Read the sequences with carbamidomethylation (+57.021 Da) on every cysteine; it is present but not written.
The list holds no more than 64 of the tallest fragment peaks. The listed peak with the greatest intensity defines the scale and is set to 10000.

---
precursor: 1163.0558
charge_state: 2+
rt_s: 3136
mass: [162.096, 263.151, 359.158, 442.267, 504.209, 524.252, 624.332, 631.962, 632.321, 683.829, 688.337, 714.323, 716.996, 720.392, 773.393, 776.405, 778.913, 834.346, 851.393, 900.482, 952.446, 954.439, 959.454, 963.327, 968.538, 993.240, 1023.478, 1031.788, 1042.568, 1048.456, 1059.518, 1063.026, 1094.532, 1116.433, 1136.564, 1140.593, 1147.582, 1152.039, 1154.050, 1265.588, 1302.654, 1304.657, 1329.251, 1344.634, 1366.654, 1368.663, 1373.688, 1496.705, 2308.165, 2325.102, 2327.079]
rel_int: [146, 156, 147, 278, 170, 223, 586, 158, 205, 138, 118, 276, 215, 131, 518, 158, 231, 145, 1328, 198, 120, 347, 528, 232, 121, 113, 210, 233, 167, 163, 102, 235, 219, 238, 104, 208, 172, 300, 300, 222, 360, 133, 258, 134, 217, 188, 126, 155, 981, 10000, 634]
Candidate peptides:
  ILGGEATMWTELATPETFDSR	0.90
PTMs: none; Intensity explained: 22%; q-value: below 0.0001; From protein: Hexosaminidase (SAMN05444388_10225, A0A1M5ICL6); Position in protein: 459-479; Taxon: Flavobacterium johnsoniae
Ions assigned: internal-GEAT (359.158), y4 (524.252), b7-H2O (624.332), y12^2+ (683.829), b8 (773.393), y7 (851.393), y8 (952.446), b9 (959.454), y9 (1023.478), y10 (1136.564), precursor-H2O^2+ (1154.050), y11 (1265.588), b12 (1302.654), y12 (1366.654), b13 (1373.688)

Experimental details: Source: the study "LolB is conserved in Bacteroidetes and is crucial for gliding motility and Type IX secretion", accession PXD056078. The sample derives from Flavobacterium johnsoniae. Digestion: trypsin. The measurements were made on timsTOF Pro.